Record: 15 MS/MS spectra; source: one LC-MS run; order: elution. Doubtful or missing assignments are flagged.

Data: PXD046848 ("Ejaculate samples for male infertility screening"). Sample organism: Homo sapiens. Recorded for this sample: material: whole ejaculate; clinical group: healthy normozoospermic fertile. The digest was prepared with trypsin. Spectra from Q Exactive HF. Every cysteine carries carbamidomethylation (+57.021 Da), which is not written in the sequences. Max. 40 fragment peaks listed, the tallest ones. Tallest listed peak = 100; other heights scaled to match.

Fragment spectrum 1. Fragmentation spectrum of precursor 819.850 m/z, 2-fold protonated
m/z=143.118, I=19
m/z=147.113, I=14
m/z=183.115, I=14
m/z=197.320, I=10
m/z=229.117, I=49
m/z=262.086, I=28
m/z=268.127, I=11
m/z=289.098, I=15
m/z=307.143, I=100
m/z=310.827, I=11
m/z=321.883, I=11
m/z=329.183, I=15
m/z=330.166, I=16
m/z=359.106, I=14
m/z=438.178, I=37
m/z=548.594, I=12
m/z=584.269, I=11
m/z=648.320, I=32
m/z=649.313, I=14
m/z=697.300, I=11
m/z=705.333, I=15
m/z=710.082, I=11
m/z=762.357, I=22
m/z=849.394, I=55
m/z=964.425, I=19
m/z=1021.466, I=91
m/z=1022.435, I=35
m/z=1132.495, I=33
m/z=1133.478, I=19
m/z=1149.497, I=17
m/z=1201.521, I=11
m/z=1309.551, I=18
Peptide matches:
* IDTCQGDSGGPLMCK (99%)
Modified residues: only the fixed ones; Chemical formula: C64H107N19O25S3; Calculated monoisotopic mass: 1637.6848 Da; Bonds covered: 11 of 14; Protein's organism: Homo sapiens; Precursor neutral mass: 1637.685 Da
Peak assignments: y(1) (147.113) | b(2) (229.117) | internal TC (262.086) | internal CQ (289.098) | y(2) (307.143) | b(3) (330.166) | y(3) (438.178) | y(5) (648.320) | y(6) (705.333) | y(7) (762.357) | y(8) (849.394) | y(9) (964.425) | y(11)-NH3 (1132.495) | y(11) (1149.497) | b(12) (1201.521) | y(12) (1309.551)

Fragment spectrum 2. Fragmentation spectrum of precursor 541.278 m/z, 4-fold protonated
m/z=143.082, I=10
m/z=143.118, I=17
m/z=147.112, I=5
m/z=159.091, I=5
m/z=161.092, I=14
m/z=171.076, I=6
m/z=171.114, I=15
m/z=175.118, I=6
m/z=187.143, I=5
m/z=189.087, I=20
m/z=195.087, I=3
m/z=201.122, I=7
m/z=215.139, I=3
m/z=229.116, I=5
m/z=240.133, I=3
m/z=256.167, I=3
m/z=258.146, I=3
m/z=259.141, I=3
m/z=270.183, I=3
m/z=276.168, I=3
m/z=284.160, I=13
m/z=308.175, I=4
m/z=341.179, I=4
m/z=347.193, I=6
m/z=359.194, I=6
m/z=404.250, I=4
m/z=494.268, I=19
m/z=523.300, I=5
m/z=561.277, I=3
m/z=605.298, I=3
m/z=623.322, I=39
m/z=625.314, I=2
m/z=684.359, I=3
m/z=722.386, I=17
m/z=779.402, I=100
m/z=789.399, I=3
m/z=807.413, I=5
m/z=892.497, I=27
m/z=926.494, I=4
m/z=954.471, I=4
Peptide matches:
* VAVEWDKDHGVLESHLAEK (90%)
Modified residues: none; Chemical formula: C96H148N26O31; Calculated monoisotopic mass: 2161.0804 Da; Bonds covered: 7 of 18; Protein's organism: Homo sapiens; Precursor neutral mass: 2161.083 Da
Peak assignments: a(2) (143.118) | y(1) (147.112) | immonium W (159.091) | b(2) (171.114) | y(2)-H2O (258.146) | b(3) (270.183) | y(3) (347.193) | y(6) (684.359) | y(14)²⁺ (789.399) | y(8) (926.494)

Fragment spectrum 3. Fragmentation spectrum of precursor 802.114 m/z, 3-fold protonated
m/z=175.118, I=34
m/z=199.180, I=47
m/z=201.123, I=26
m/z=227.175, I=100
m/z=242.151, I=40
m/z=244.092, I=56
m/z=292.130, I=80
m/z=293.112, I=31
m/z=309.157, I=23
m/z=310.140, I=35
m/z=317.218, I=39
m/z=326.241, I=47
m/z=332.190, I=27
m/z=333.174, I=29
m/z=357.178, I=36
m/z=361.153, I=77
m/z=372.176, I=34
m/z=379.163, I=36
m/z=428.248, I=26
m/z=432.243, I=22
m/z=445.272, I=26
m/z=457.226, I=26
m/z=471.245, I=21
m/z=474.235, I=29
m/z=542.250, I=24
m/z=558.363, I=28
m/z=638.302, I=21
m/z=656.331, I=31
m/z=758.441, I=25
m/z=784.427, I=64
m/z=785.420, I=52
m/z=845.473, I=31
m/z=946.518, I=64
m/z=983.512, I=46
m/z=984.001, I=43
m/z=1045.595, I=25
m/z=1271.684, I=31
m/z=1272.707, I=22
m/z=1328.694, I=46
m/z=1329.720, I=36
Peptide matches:
* ILVIHDEQKGPEVTSNAALTLR (90%)
Modified residues: none; Chemical formula: C105H178N30O34; Calculated monoisotopic mass: 2403.3122 Da; Bonds covered: 10 of 21; Protein's organism: Homo sapiens; Precursor neutral mass: 2403.320 Da
Peak assignments: y(1) (175.118) | a(2) (199.180) | b(2) (227.175) | b(3) (326.241) | b(5)-H2O (558.363) | y(13)-NH3²⁺ (656.331) | y(7) (758.441) | y(15)-NH3²⁺ (784.427) | y(8) (845.473) | y(9) (946.518) | y(18)²⁺ (983.512) | y(10) (1045.595) | y(12) (1271.684) | y(13) (1328.694)

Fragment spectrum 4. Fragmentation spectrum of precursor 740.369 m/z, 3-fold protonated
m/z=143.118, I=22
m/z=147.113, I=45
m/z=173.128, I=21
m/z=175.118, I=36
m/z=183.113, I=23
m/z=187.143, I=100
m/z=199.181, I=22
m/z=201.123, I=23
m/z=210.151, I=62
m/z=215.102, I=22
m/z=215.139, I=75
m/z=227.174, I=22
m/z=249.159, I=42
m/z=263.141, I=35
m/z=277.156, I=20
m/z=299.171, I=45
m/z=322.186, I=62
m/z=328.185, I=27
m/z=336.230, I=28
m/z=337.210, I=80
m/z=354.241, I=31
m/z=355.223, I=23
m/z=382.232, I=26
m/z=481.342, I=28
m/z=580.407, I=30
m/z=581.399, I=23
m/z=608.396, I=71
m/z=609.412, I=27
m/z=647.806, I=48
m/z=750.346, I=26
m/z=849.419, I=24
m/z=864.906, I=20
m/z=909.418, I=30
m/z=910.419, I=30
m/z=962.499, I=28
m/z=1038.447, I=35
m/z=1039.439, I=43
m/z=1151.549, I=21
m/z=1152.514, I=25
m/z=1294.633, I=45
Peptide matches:
* TLYLADTFPTNFRDSAGAMK (60%)
Precursor neutral mass: 2218.085 Da
Peak assignments: y(1) (147.113) | a(2) (187.143) | b(2) (215.139) | y(12)²⁺ (647.806) | y(16)²⁺ (864.906) | y(12) (1294.633)

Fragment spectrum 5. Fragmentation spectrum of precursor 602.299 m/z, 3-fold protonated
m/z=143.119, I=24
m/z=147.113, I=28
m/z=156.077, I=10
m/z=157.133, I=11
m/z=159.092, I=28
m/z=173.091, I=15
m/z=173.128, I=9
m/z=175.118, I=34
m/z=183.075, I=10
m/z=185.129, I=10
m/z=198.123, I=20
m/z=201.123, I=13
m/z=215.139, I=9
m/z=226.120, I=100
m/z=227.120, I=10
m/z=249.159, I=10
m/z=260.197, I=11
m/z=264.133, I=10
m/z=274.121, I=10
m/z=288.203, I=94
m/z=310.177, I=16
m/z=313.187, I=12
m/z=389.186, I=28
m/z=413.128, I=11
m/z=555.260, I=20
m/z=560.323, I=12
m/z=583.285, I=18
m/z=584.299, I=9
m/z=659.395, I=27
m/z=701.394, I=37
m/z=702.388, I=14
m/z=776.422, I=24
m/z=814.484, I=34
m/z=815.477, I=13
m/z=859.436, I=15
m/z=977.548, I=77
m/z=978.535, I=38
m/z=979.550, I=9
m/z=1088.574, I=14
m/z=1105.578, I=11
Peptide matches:
* DKSSHMFIYISWYK (90%)
Modified residues: none; Chemical formula: C86H121N19O22S; Calculated monoisotopic mass: 1803.8654 Da; Bonds covered: 4 of 13; Protein's organism: Homo sapiens; Precursor neutral mass: 1803.875 Da
Peak assignments: y(1) (147.113) | immonium W (159.092) | b(2)-H2O (226.120) | y(2) (310.177) | internal MFIY (555.260) | y(4) (583.285) | y(6) (859.436)

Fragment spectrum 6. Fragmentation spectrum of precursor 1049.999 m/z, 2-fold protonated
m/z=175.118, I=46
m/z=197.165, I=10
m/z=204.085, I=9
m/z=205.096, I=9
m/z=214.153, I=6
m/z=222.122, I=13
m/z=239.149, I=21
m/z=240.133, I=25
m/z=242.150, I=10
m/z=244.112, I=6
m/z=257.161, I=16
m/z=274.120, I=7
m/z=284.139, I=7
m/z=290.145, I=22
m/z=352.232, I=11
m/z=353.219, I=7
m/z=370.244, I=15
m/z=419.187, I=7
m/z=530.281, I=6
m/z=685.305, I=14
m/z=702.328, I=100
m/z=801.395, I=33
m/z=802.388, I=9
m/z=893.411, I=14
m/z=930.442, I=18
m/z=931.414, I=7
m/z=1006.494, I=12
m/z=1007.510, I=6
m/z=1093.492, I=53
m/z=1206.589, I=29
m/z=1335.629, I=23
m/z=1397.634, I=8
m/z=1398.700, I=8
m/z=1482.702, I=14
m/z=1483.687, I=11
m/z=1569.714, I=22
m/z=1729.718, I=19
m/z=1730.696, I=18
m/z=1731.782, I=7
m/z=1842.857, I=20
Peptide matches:
* KQLCSFEIYEVPWEDR (99%)
Modified residues: only the fixed ones; Chemical formula: C95H139N23O29S; Calculated monoisotopic mass: 2097.9830 Da; Bonds covered: 13 of 15; Protein's organism: Homo sapiens; Precursor neutral mass: 2097.983 Da
Peak assignments: y(1) (175.118) | internal QL-CO (214.153) | b(2)-H2O (239.149) | b(2)-NH3 (240.133) | internal QL (242.150) | b(2) (257.161) | internal LC (274.120) | internal PW (284.139) | y(2) (290.145) | b(3)-H2O (352.232) | b(3)-NH3 (353.219) | b(3) (370.244) | y(3) (419.187) | b(4) (530.281) | y(5)-NH3 (685.305) | y(5) (702.328) | y(6) (801.395) | b(7) (893.411) | y(7) (930.442) | b(8) (1006.494) | y(8) (1093.492) | y(9) (1206.589) | y(10) (1335.629) | y(11) (1482.702) | y(12) (1569.714) | y(13) (1729.718) | y(14) (1842.857)

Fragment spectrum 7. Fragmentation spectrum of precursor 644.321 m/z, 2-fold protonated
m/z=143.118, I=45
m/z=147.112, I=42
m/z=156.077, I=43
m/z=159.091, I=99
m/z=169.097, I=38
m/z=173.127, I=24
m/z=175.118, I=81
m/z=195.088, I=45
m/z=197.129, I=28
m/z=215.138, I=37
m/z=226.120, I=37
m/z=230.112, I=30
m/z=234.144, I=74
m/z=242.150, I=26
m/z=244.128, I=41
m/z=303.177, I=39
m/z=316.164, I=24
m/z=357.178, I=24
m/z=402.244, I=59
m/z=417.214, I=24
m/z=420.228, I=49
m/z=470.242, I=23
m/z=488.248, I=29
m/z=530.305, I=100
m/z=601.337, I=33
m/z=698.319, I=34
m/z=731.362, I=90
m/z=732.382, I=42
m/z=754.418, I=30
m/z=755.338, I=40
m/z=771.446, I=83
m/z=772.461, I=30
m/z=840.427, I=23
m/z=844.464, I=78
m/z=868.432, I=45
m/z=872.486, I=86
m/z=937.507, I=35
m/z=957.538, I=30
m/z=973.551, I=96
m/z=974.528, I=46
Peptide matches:
* VDYVIFDNFR (60%)
* CRHPTGGSFIR (10%)
Precursor neutral mass: 1286.627 Da
Peak assignments, taking the likeliest candidate: y(1) (175.118) | y(5) (698.319)

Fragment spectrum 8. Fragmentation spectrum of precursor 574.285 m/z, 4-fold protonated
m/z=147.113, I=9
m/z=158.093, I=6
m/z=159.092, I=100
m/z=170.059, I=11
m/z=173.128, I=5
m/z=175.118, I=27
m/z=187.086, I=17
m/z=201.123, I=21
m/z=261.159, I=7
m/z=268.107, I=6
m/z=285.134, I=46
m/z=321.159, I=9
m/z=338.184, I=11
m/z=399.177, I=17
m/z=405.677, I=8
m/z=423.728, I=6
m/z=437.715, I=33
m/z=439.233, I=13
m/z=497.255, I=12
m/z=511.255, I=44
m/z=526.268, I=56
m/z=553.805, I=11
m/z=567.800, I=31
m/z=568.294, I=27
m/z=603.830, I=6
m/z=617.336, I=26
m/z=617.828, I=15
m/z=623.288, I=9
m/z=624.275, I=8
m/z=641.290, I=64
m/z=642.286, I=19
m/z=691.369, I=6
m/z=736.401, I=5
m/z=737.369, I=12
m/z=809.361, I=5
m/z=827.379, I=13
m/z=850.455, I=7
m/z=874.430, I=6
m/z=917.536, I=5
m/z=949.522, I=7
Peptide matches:
* FHNPQIHFLVYAWDSTYR (99%)
Modified residues: none; Chemical formula: C110H148N28O27; Calculated monoisotopic mass: 2293.1069 Da; Bonds covered: 13 of 17; Protein's organism: Homo sapiens; Precursor neutral mass: 2293.111 Da
Peak assignments: y(1)-NH3 (158.093) | immonium W (159.092) | y(1) (175.118) | internal FL (261.159) | b(2) (285.134) | y(2)-NH3 (321.159) | y(2) (338.184) | b(3) (399.177) | y(6)-NH3²⁺ (405.677) | b(7)²⁺ (437.715) | y(3) (439.233) | b(8)²⁺ (511.255) | y(4) (526.268) | b(9)²⁺ (567.800) | b(10)²⁺ (617.336) | y(5)-H2O (623.288) | y(5)-NH3 (624.275) | y(5) (641.290) | b(6) (737.369) | y(6)-H2O (809.361) | y(6) (827.379) | b(7) (874.430)

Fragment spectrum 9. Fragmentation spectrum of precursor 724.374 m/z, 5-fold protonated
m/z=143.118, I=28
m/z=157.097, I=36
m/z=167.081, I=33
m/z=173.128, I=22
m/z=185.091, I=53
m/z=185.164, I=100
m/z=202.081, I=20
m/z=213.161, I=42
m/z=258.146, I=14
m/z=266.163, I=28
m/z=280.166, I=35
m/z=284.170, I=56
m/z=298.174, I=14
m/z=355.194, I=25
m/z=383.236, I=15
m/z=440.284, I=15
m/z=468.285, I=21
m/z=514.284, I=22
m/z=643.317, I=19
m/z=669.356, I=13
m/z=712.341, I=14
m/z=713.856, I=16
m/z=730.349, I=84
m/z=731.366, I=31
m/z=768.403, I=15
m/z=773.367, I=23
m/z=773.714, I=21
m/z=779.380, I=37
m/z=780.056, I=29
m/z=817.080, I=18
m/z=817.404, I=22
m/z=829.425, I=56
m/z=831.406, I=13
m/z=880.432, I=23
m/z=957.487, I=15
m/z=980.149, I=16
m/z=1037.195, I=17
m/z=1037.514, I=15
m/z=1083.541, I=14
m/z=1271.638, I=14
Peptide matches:
* VLPSLGISNVFTSHADLSGISNHSNIQVSEMVHK (90%)
Modified residues: none; Chemical formula: C157H253N45O51S; Calculated monoisotopic mass: 3616.8308 Da; Bonds covered: 11 of 33; Protein's organism: Homo sapiens; Precursor neutral mass: 3616.834 Da
Peak assignments: internal PS-CO (157.097) | internal PS-H2O (167.081) | internal PS (185.091) | a(2) (185.164) | internal SN (202.081) | b(2) (213.161) | internal SLG (258.146) | y(2)-H2O (266.163) | internal LPS-H2O (280.166) | y(2) (284.170) | internal LPS (298.174) | y(3) (383.236) | internal PSLGI (468.285) | y(4) (514.284) | y(5) (643.317) | y(6)-H2O (712.341) | y(6) (730.349) | y(7) (829.425) | y(8) (957.487) | y(27)³⁺ (980.149) | y(20)²⁺ (1083.541) | y(11) (1271.638)

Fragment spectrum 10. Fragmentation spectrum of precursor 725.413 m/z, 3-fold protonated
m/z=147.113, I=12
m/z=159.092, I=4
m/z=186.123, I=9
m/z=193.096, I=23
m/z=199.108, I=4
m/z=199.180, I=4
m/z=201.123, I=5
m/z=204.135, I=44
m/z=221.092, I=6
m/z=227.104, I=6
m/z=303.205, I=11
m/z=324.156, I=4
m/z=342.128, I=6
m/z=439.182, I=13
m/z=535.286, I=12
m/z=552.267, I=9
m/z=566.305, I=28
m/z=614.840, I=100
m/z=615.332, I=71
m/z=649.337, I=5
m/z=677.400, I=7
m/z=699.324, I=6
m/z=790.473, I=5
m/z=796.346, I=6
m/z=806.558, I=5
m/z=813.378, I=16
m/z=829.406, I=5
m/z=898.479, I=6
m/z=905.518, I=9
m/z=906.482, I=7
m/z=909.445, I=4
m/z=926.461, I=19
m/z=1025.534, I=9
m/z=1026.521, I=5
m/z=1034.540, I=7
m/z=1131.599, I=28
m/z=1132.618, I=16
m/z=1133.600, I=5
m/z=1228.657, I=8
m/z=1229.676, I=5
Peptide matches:
* LQKPLLILFSDGTVNPQYK (90%)
Modified residues: none; Chemical formula: C102H164N24O28; Calculated monoisotopic mass: 2173.2147 Da; Bonds covered: 5 of 18; Protein's organism: Homo sapiens; Precursor neutral mass: 2173.217 Da
Peak assignments: y(1) (147.113) | y(4) (535.286) | y(5) (649.337) | b(7) (806.558) | y(8) (906.482)

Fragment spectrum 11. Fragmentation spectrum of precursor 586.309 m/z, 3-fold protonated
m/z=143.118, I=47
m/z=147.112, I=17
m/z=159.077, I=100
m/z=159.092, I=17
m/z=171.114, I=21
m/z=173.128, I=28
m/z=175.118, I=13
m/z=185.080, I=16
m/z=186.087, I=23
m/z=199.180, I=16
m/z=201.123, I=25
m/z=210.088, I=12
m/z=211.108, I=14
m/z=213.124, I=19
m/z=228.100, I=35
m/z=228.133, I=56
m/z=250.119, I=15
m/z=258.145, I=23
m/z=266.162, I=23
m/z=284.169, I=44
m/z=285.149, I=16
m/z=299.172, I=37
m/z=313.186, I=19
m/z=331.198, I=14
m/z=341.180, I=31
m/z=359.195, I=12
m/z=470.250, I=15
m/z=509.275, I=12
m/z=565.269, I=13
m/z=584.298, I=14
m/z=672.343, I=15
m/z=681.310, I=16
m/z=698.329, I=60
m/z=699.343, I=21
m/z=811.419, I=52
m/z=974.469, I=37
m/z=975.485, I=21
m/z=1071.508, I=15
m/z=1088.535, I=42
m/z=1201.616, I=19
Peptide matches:
* SAVQGLLNYINNWHK (99%)
Modified residues: none; Chemical formula: C80H121N23O22; Calculated monoisotopic mass: 1755.9057 Da; Bonds covered: 11 of 14; Protein's organism: Homo sapiens; Precursor neutral mass: 1755.905 Da
Peak assignments: internal AV-CO (143.118) | y(1) (147.112) | b(2) (159.077) | immonium W (159.092) | internal AV (171.114) | internal QG (186.087) | internal VQ (228.133) | b(3) (258.145) | y(2)-H2O (266.162) | y(2) (284.169) | internal AVQ (299.172) | y(3) (470.250) | y(4) (584.298) | y(5)-NH3 (681.310) | y(5) (698.329) | y(6) (811.419) | y(7) (974.469) | y(8)-NH3 (1071.508) | y(8) (1088.535) | y(9) (1201.616)

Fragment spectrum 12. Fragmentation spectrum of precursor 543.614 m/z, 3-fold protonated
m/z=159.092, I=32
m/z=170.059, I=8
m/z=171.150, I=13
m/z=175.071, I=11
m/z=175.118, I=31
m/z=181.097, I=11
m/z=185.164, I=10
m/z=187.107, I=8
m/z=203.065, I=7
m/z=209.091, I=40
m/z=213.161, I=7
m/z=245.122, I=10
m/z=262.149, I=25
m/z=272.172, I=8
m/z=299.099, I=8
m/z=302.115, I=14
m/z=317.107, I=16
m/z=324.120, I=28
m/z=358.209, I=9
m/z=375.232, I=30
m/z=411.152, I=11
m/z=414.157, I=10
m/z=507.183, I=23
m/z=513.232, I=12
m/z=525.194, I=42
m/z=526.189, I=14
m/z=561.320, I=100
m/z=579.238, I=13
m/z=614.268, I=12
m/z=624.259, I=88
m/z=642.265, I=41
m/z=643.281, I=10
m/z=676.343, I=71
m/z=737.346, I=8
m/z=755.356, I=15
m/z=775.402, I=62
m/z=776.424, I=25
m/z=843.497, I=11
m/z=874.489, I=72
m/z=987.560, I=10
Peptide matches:
* EPDSNVIVVDWLSR (99%)
Modified residues: none; Chemical formula: C72H113N19O24; Calculated monoisotopic mass: 1627.8206 Da; Bonds covered: 8 of 13; Protein's organism: Homo sapiens; Precursor neutral mass: 1627.820 Da
Peak assignments: immonium W (159.092) | internal DS-CO (175.071) | y(1) (175.118) | internal VI-CO (185.164) | internal DS (203.065) | b(2)-H2O (209.091) | internal VI (213.161) | y(2)-NH3 (245.122) | y(2) (262.149) | internal DSN-H2O (299.099) | internal DW (302.115) | internal DSN (317.107) | b(3)-H2O (324.120) | y(3)-NH3 (358.209) | y(3) (375.232) | b(4)-H2O (411.152) | internal PDSNV (513.232) | b(5)-H2O (525.194) | y(4) (561.320) | b(6)-H2O (624.259) | b(6) (642.265) | y(5) (676.343) | b(7)-H2O (737.346) | b(7) (755.356) | y(6) (775.402) | y(7) (874.489) | y(8) (987.560)

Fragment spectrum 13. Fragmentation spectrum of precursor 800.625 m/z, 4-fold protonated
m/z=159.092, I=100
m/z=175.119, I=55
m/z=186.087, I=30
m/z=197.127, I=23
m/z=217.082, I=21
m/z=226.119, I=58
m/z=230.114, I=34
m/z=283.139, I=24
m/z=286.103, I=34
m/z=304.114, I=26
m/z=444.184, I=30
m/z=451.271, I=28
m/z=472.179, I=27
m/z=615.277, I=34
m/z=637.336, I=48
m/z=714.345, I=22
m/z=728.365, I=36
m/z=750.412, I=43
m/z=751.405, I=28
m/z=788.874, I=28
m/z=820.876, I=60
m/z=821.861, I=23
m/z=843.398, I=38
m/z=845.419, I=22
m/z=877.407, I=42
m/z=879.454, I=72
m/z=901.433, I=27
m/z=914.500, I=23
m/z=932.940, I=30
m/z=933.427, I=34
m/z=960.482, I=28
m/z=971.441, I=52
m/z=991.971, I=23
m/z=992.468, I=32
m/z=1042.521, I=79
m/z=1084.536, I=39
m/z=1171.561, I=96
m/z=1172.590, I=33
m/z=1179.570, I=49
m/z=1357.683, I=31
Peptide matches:
* ESSWPQGFGQLTQLGM[Oxidation]EQHYELGEYIR (90%)
Modified residues: oxidation on M16; Chemical formula: C142H207N37O46S; Calculated monoisotopic mass: 3198.4717 Da; Bonds covered: 12 of 26; Protein's organism: Homo sapiens; Precursor neutral mass: 3198.471 Da
Peak assignments: immonium W (159.092) | y(1) (175.119) | internal QG (186.087) | b(2) (217.082) | internal PQ (226.119) | internal TQ (230.114) | internal PQG (283.139) | b(3)-H2O (286.103) | b(3) (304.114) | y(3) (451.271) | b(4)-H2O (472.179) | y(5) (637.336) | y(6) (750.412) | y(13)-CH4SO²⁺ (788.874) | y(13)²⁺ (820.876) | y(14)-CH4SO²⁺ (845.419) | y(14)²⁺ (877.407) | y(7) (879.454) | y(15)-NH3²⁺ (932.940) | y(16)²⁺ (991.971) | y(16)²⁺ M+1 (992.468) | y(8) (1042.521) | y(9) (1179.570)

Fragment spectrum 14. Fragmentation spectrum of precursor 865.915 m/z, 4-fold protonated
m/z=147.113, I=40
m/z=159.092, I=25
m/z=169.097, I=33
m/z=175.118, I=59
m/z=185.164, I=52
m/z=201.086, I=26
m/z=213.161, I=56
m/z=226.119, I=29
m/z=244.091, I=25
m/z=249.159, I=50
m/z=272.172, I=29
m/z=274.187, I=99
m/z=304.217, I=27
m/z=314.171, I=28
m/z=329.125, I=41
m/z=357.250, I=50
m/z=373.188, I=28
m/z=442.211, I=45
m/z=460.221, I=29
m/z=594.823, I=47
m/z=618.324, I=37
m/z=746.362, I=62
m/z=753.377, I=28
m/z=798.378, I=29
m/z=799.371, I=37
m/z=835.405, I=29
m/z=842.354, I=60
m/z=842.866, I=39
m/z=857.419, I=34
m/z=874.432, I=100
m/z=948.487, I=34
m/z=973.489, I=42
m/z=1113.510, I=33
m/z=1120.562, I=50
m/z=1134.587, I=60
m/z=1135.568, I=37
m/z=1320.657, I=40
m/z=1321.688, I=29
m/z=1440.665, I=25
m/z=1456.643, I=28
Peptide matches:
* LVCSVPGEDGIETHFDELQDVFVQQTQDVR (90%)
Modified residues: only the fixed ones; Chemical formula: C149H230N40O53S; Calculated monoisotopic mass: 3459.6253 Da; Bonds covered: 10 of 29; Protein's organism: Homo sapiens; Precursor neutral mass: 3459.631 Da
Peak assignments: y(1) (175.118) | a(2) (185.164) | b(2) (213.161) | y(2) (274.187) | b(3) (373.188) | b(4)-H2O (442.211) | b(4) (460.221) | y(5) (618.324) | y(21)³⁺ (835.405) | y(7)-NH3 (857.419) | y(7) (874.432) | y(8) (973.489) | y(9) (1120.562)

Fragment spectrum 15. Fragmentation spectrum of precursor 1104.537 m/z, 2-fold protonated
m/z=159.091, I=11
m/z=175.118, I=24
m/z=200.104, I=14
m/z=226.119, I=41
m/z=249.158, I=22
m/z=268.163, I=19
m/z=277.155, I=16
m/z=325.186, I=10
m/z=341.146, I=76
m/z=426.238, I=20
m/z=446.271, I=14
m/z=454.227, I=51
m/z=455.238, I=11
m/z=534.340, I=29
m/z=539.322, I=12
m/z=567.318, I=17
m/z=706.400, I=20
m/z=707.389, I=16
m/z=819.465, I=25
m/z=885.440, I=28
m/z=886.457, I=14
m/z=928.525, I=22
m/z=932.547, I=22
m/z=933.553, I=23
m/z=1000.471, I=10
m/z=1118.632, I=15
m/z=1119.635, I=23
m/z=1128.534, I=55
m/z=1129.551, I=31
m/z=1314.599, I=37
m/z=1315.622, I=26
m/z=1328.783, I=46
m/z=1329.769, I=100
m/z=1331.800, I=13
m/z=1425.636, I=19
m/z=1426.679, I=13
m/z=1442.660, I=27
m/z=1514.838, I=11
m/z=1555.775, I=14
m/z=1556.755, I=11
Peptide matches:
* AQPQDLIQWGADYFEALSR (99%)
Modified residues: none; Chemical formula: C100H146N26O31; Calculated monoisotopic mass: 2207.0647 Da; Bonds covered: 9 of 18; Protein's organism: Homo sapiens; Precursor neutral mass: 2207.059 Da
Peak assignments: immonium W (159.091) | y(1) (175.118) | b(2) (200.104) | internal PQD (341.146) | y(4) (446.271) | internal PQDL (454.227) | y(7) (885.440) | y(8) (1000.471) | y(10) (1128.534) | y(11) (1314.599) | y(12)-NH3 (1425.636) | y(12) (1442.660) | y(13) (1555.775)